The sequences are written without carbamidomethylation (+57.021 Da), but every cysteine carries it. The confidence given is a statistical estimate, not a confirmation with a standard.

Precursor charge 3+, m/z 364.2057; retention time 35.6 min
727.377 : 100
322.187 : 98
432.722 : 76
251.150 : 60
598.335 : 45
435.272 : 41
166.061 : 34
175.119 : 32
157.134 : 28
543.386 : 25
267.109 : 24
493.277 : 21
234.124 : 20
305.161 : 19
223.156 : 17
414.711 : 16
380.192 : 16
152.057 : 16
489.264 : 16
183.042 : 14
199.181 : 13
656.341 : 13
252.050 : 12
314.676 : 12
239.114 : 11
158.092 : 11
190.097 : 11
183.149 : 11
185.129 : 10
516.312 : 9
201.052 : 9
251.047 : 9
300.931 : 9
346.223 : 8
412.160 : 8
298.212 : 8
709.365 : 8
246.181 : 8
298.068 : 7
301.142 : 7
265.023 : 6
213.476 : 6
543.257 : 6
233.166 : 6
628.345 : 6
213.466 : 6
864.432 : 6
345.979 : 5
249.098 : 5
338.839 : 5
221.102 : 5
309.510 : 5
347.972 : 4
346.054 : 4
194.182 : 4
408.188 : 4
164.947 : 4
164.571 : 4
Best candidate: LIHEYLFR
Estimated probability: 0.99
PTMs: none
Precursor mass error: -1.7 ppm
Explained intensity: 65%
Residues the ladder does not order: none
Fragment ions: 158.092 is y1-NH3, 175.119 is y1, 199.181 is a2, 223.156 is int IH-CO, 239.114 is int HE-CO, 249.098 is int HE-H2O, 251.150 is int IH, 267.109 is int HE, 305.161 is y2-NH3, 322.187 is y2, 346.223 is b3-H2O, 380.192 is int IHE, 432.722 is y6²⁺, 435.272 is y3, 489.264 is y7²⁺, 493.277 is b4, 543.257 is int IHEY, 598.335 is y4, 628.345 is a5, 656.341 is b5, 709.365 is y5-H2O, 727.377 is y5, 864.432 is y6

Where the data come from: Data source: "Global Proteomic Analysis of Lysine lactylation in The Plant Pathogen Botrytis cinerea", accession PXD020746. Mycelia grown in YEPD, lysed in urea buffer, TCA/acetone precipitated, trypsin digested, high-pH reverse-phase fractionated, anti-lactyllysine immunoaffinity enriched; nanoLC C18 reversed-phase, Q Exactive Orbitrap data-dependent MS/MS. Sample conditions: organism: Botrytis cinerea; strain: B05.10; material: mycelium; genotype: wild type; medium: YEPD; extract: anti-lactyllysine enriched tryptic peptides. Peptides were generated by digestion with trypsin. Mass spectrometer Q Exactive HF, fragmentation HCD.